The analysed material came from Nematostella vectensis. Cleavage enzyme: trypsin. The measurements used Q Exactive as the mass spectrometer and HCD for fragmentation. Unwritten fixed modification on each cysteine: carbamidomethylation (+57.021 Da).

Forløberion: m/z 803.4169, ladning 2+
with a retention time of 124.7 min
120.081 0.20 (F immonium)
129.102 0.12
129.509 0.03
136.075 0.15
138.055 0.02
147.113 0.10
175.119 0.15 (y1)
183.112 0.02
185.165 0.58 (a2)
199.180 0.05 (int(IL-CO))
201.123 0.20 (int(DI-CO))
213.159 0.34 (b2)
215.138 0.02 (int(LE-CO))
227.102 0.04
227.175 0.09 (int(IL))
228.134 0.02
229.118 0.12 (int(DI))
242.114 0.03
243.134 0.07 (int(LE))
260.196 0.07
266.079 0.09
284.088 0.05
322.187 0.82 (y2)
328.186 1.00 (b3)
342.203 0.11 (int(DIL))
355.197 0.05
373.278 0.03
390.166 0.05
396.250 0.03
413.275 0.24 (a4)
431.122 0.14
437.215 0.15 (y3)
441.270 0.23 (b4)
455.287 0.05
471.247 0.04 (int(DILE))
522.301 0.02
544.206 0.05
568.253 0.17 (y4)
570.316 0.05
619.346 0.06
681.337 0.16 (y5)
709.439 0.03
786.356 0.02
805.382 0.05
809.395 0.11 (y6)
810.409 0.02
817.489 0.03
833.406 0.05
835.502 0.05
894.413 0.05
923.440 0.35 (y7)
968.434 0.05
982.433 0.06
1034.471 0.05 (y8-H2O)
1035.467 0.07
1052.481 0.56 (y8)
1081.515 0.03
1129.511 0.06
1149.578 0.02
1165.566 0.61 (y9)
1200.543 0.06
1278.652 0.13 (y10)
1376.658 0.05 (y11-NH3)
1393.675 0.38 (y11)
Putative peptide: IVDILENQLMDFR
Est. probability: 99%
Modified residues: none; Intensity explained: 78%; Backbone bonds with an ion: 11 of 12; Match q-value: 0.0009; Source protein: glutathione transferase (NEMVEDRAFT_v1g184426, A7S183); Position in protein: 94-106; Specificity: one end was not made by the enzyme; Order not fixed by the main ion series: I1-V2